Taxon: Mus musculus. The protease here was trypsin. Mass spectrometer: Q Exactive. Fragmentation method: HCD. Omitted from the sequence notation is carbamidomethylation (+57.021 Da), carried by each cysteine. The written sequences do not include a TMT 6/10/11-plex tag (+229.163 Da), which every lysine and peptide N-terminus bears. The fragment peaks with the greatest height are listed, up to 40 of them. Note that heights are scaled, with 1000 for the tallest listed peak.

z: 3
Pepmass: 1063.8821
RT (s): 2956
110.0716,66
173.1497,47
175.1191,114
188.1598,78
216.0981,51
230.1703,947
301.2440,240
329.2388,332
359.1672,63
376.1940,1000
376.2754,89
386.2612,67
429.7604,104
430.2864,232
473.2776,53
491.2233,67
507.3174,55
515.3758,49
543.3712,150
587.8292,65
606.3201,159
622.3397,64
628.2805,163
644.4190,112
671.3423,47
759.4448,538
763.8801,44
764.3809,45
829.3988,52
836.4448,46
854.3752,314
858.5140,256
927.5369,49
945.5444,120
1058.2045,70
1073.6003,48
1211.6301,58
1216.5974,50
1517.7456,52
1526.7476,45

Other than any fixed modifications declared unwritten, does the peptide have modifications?
Modifications to report: none.

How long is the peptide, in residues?
A total of 25 residues.

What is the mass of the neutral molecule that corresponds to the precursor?
Evaluating 3 × (m/z − 1.00728) gives 3188.624 Da.

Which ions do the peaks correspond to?
175.1191	y1 +R
376.1940	y4 +GGS
491.2233	y5 +D
628.2805	y6 +H
854.3752	y8 +PE
1211.6301	y9 +K
606.3201	y9++
1526.7476	y11 +WE
763.8801	y11++
829.3988	y12++ +M
329.2388	b1 +V
430.2864	b2 +T
543.3712	b3 +L
644.4190	b4 +T
759.4448	b5 +D
858.5140	b6 +V
945.5444	b7 +S
1073.6003	b8 +Q
359.1672	y4-NH3
927.5369	b7-H2O
301.2440	a1
515.3758	a3
1058.2045	prec-NH3+++
216.0981	int(SQ)
110.0716	Imm-H
230.1703	intact tag
764.3809	y11++ iso1

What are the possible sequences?
VTLTDVSQTSASLMWEKPEHDGGSR
Posterior probability: 99%

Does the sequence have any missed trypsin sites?
Count: 0.